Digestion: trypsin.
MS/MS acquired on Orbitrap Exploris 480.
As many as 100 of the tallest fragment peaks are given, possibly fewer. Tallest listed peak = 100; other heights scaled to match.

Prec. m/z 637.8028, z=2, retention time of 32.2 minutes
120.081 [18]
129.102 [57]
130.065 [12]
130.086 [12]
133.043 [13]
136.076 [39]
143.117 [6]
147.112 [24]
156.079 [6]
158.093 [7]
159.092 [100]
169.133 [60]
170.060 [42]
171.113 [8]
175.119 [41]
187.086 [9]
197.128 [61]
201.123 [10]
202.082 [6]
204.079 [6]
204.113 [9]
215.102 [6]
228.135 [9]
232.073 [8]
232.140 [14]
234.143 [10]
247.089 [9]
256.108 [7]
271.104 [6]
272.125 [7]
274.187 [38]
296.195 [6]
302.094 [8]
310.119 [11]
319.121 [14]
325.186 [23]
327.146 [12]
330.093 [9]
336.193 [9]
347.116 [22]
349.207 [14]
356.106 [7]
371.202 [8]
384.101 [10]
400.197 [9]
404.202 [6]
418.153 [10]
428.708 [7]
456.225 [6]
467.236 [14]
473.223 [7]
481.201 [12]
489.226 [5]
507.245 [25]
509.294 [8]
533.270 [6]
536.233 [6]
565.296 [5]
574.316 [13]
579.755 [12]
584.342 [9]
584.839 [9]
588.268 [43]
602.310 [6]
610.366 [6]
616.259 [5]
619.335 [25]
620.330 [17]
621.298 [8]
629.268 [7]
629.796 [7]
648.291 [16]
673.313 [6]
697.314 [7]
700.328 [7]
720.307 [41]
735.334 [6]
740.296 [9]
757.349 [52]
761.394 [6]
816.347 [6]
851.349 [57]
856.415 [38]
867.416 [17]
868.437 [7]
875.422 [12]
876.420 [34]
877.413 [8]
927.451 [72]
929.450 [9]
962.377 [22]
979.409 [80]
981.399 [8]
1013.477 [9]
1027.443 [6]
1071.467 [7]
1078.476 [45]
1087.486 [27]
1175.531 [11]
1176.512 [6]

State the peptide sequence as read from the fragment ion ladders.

The precursor sits at m/z 637.8028 with charge 2+, so the neutral mass is 1273.591 Da.

Take water plus a proton (19.018) as the start and read the y series from the C-terminus:
y1 175.119: +156.101 = R
y2 232.140: +57.021 = G
y? 720.307: +488.167 = a gap that this step does not resolve
y? 851.349: +131.042 = M
y? 979.409: +128.060 = Q
y? 1078.476: +99.067 = V
y? 1175.531: +97.055 = P
From the last y ion to the intact peptide (MH+): 99.07 = V

Starting from a proton (1.007), the b series reads from the N-terminus:
b2 197.128: +196.121 = a gap, perhaps P + V
b3 296.195: +99.067 = V

That gives VPVQM(488.167 Da)GR; these steps do not settle the rest.

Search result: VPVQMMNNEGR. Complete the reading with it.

488.167 = MNNE (calculated 488.169)
Peptide mass: 1273.591 Da (calculated).

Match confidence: very strong, 99%
Explained peaks: 158.093 = y1-NH3, 169.133 = a2, 175.119 = y1, 197.128 = b2, 232.140 = y2, 296.195 = b3, 325.186 = PVQ internal, 456.225 = PVQM internal, 481.201 = y8-H2O^2, 579.755 = y10-NH3^2, 588.268 = y10^2, 720.307 = y6, 851.349 = y7, 962.377 = y8-NH3, 979.409 = y8, 1078.476 = y9, 1175.531 = y10